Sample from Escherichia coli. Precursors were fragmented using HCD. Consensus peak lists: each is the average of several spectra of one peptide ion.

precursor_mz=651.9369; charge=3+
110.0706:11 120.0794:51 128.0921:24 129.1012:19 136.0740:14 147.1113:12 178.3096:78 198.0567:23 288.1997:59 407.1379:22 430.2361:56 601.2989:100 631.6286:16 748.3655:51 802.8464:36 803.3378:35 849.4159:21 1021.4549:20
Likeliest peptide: M[Oxidation]MQFMTM[Oxidation]DGTFGNPASR
Certainty: 25%
Runners-up: M[Oxidation]MQFM[Oxidation]TMDGTFGNPASR, 20%; MM[Oxidation]QFMTM[Oxidation]DGTFGNPASR, 20%; MM[Oxidation]QFM[Oxidation]TMDGTFGNPASR, 15%
The doubt is over which residue is modified.
Protein match: Cysteine desulfurase IscS (iscS, P0A6B7)
Position in protein: 23-39
Annotation (top candidate): {"120.0794": "Imm-F", "407.1379": "b3", "430.2361": "y4", "601.2989": "y6", "748.3655": "y7", "849.4159": "y8", "1021.4549": "y10"}